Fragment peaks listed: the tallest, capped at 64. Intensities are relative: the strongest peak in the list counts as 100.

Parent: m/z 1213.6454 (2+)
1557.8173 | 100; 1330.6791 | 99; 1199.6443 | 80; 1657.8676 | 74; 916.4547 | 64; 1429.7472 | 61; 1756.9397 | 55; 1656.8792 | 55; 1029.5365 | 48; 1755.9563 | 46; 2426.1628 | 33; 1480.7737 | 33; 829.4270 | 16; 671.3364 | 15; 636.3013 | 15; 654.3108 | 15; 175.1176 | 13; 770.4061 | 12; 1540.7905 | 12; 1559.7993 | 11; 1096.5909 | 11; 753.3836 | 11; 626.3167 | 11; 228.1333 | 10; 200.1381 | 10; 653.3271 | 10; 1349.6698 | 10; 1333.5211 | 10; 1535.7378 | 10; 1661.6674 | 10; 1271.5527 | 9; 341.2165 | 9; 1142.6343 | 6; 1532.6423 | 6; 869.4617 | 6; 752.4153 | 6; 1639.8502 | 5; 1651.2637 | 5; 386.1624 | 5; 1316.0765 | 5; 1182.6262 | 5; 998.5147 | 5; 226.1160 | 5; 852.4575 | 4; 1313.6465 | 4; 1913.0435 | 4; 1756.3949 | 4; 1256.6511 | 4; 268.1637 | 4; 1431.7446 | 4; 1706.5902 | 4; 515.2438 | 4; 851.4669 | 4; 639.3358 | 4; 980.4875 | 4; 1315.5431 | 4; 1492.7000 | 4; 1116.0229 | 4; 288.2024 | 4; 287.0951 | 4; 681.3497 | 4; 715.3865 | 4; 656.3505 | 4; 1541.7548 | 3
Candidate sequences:
1) ATLNDGVVVQVMGLLSNNNQALR (99%)
Mods: none; Molecular formula: C102H176N32O34S; Theoretical neutral mass: 2425.2747 Da; Intensity explained: 67%; Bonds covered: 14 of 22; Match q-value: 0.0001; Observed mass: 2425.276 Da; Residues whose order the peaks leave open: A1-D5, G6-V7, N18-A21
Fragment matches: 175.1176 -> y1+; 200.1381 -> internal LN-CO; 228.1333 -> internal LN; 268.1637 -> b3-H2O+; 287.0951 -> internal NDG; 288.2024 -> y2+; 386.1624 -> internal NDGV; 515.2438 -> b5+; 653.3271 -> b7-H2O+; 654.3108 -> b7-NH3+; 671.3364 -> b7+; 715.3865 -> y6+; 753.3836 -> b8-NH3+; 770.4061 -> b8+; 829.4270 -> y7+; 851.4669 -> b9-H2O+; 852.4575 -> b9-NH3+; 869.4617 -> b9+; 916.4547 -> y8+; 980.4875 -> b10-NH3+; 1029.5365 -> y9+; 1096.5909 -> b11+; 1142.6343 -> y10+; 1182.6262 -> y11-NH3+; 1199.6443 -> y11+; 1313.6465 -> y12-NH3+; 1330.6791 -> y12+; 1429.7472 -> y13+; 1540.7905 -> y14-NH3+; 1557.8173 -> y14+; 1639.8502 -> y15-NH3+; 1656.8792 -> y15+; 1755.9563 -> y16+

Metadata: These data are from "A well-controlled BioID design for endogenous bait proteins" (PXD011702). Derived from Homo sapiens. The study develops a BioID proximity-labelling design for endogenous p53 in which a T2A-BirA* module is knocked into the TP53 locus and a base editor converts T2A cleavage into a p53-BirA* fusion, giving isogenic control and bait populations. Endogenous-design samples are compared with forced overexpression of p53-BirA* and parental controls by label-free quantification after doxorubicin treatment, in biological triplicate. Sample conditions: strain: HCT116; material: cells; treatment: doxorubicin and biotin; dose: doxorubicin 1 µM; biotin 50 µM; time: 24 h; medium: McCoy's 5A with dialyzed FBS; extract: streptavidin enrichment of biotinylated proteins. Digestion was done with trypsin. Spectra were acquired on Q Exactive. Charge deconvolution was applied to those fragments whose charge was readable.